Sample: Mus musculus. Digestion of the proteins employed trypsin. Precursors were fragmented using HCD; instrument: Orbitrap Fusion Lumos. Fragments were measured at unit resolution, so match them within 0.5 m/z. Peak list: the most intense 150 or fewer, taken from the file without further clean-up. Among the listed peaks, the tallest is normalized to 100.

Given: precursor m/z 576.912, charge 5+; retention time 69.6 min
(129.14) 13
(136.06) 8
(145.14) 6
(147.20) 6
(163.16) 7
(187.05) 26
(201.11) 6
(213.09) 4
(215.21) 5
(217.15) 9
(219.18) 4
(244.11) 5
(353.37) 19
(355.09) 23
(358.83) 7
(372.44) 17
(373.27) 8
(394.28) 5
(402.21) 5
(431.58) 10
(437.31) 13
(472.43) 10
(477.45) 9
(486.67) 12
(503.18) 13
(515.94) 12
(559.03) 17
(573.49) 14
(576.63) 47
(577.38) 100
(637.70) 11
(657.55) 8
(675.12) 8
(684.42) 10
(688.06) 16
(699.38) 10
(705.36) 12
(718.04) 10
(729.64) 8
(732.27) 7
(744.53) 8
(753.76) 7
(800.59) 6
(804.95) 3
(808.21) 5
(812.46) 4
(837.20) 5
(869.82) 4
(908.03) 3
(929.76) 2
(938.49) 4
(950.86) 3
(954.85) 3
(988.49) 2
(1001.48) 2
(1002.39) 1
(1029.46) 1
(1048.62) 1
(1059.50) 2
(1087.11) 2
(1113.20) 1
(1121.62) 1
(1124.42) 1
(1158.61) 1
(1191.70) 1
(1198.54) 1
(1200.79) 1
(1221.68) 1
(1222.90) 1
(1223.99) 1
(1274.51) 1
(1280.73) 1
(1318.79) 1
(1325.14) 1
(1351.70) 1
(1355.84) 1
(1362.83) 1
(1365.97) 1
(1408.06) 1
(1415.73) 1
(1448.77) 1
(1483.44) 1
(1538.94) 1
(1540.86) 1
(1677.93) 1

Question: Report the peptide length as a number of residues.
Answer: Residue count: 25.

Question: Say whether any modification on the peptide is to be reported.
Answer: No modifications to list.

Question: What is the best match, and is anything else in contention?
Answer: RVHITHEVSSLDTLHALIAHMFPQK
Match confidence: 98%
Other contenders: none close

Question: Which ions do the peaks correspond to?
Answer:
y3	372.44
b12(2+)	688.06
prec-18(5+)	573.49
y13(3+)	503.18
a1 or y1-18	129.14
b7(2+)	437.31
b18(3+)	675.12
b13-18(2+)	729.64
y13(2+)	753.76
y1	147.20
y6(2+)	394.28
b22(3+)	837.20
b9	1059.50
y24(2+)	1362.83